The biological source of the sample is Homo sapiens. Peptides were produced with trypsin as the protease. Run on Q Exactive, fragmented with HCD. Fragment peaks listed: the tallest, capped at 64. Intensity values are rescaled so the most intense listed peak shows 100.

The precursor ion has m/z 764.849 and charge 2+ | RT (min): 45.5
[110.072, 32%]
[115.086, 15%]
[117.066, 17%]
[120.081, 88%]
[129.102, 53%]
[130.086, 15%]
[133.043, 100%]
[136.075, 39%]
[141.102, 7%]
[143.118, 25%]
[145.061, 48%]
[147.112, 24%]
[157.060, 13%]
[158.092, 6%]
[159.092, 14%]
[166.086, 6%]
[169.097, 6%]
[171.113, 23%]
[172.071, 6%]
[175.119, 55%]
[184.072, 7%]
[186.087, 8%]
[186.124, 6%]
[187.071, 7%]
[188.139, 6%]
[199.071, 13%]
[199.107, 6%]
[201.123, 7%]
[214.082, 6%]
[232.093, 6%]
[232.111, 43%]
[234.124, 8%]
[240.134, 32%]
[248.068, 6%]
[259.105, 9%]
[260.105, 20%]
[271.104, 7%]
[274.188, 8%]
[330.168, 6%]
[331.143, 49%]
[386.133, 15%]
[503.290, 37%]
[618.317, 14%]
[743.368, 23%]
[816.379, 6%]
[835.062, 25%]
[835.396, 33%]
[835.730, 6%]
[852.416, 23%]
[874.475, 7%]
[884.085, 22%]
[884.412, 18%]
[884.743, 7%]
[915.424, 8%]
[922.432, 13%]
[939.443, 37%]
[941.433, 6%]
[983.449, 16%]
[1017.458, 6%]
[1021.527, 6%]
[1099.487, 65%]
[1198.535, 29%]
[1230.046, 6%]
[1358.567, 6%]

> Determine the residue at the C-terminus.
R (arginine).

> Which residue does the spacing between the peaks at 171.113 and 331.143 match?
The distance between the peaks is 160.030, which fits the residue mass of cysteine (C) with carbamidomethylation, 160.031.

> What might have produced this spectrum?
  GLC[+57.0215]VC[+57.0215]SSFDQTVR (99%)

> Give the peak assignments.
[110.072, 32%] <none>
[115.086, 15%] <none>
[117.066, 17%] <none>
[120.081, 88%] <imm F>
[129.102, 53%] <none>
[130.086, 15%] <none>
[133.043, 100%] <imm C(cam)>
[136.075, 39%] <none>
[141.102, 7%] <none>
[143.118, 25%] <a(2)>
[145.061, 48%] <none>
[147.112, 24%] <none>
[157.060, 13%] <none>
[158.092, 6%] <y(1)-NH3>
[159.092, 14%] <none>
[166.086, 6%] <none>
[169.097, 6%] <none>
[171.113, 23%] <b(2)>
[172.071, 6%] <none>
[175.119, 55%] <y(1)>
[184.072, 7%] <none>
[186.087, 8%] <none>
[186.124, 6%] <none>
[187.071, 7%] <none>
[188.139, 6%] <none>
[199.071, 13%] <none>
[199.107, 6%] <none>
[201.123, 7%] <none>
[214.082, 6%] <none>
[232.093, 6%] <none>
[232.111, 43%] <none>
[234.124, 8%] <none>
[240.134, 32%] <none>
[248.068, 6%] <none>
[259.105, 9%] <none>
[260.105, 20%] <none>
[271.104, 7%] <none>
[274.188, 8%] <y(2)>
[330.168, 6%] <none>
[331.143, 49%] <b(3)>
[386.133, 15%] <none>
[503.290, 37%] <y(4)>
[618.317, 14%] <y(5)>
[743.368, 23%] <none>
[816.379, 6%] <none>
[835.062, 25%] <none>
[835.396, 33%] <y(7)-NH3>
[835.730, 6%] <none>
[852.416, 23%] <y(7)>
[874.475, 7%] <none>
[884.085, 22%] <none>
[884.412, 18%] <none>
[884.743, 7%] <none>
[915.424, 8%] <none>
[922.432, 13%] <y(8)-NH3>
[939.443, 37%] <y(8)>
[941.433, 6%] <none>
[983.449, 16%] <none>
[1017.458, 6%] <none>
[1021.527, 6%] <none>
[1099.487, 65%] <y(9)>
[1198.535, 29%] <y(10)>
[1230.046, 6%] <none>
[1358.567, 6%] <y(11)>

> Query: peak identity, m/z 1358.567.
Assignment for m/z 1358.567: y(11), i.e. the last 11 residues (CVCSSFDQTVR), charge 1+.

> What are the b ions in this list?
b2 and b3.